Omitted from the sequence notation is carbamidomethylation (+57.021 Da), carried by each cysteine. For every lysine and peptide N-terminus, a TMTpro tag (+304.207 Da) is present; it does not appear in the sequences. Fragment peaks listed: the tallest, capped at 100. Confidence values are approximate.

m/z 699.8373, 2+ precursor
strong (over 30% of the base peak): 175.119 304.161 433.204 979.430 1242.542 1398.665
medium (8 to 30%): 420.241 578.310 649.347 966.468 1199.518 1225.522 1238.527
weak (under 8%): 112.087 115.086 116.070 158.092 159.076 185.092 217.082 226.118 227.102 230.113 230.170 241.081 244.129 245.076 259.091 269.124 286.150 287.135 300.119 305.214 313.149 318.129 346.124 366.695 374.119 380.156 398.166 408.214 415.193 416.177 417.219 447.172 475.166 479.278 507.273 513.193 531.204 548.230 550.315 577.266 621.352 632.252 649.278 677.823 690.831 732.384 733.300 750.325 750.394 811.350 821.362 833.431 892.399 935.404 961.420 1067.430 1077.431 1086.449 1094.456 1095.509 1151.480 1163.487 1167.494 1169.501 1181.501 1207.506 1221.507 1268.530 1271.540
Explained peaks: 175.119 y1 +R | 304.161 y2 +E | 433.204 y3 +E | 548.230 y4 +D | 649.278 y5 +T | 750.325 y6 +T | 821.362 y7 +A | 892.399 y8 +A | 979.430 y9 +S | 420.241 b1 +D | 507.273 b2 +S | 578.310 b3 +A | 649.347 b4 +A | 750.394 b5 +T | 966.468 b7 +TD | 1095.509 b8 +E | 158.092 y1-NH3 | 286.150 y2-H2O | 287.135 y2-NH3 | 415.193 y3-H2O | 416.177 y3-NH3 | 531.204 y4-NH3 | 632.252 y5-NH3 | 733.300 y6-NH3 | 961.420 y9-H2O | 732.384 b5-H2O | 833.431 b6-H2O | 479.278 a2 | 550.315 a3 | 621.352 a4 | 690.831 prec-H2O++ | 1398.665 prec | 159.076 int SA | 217.082 int TD | 226.118 int AAT-H2O | 230.113 int SAA | 241.081 int EE-H2O | 244.129 int AAT | 245.076 int DE | 259.091 int EE | 300.119 int TTD-H2O | 318.129 int TTD | 346.124 int TDE | 374.119 int DEE | 447.172 int TTDE | 475.166 int TDEE | 112.087 imm(R-NH3) | 305.214 tag ion
Call: DSAATTDEER
Confidence in the match: 99%
Alternative assignments: none found
Chemical formula: C49[13C]7H92N14[15N]2O25 | Error: +0.4 ppm | Intensity explained: 59% | Bond coverage: 9 of 9 | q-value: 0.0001 | From protein: DNA damage-binding protein 1 (Ddb1, Q3U1J4) | Position in protein: 980-989 | Observed mass: 1397.660 Da | Order taken from the database: none

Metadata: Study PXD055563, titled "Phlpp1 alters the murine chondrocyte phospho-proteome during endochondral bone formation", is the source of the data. The sample was obtained from Mus musculus. The sample: material: chondrocytes; extract: total protein (unenriched); fraction: 12. The proteins underwent trypsin digestion. For these measurements the instrument was Orbitrap Fusion Lumos.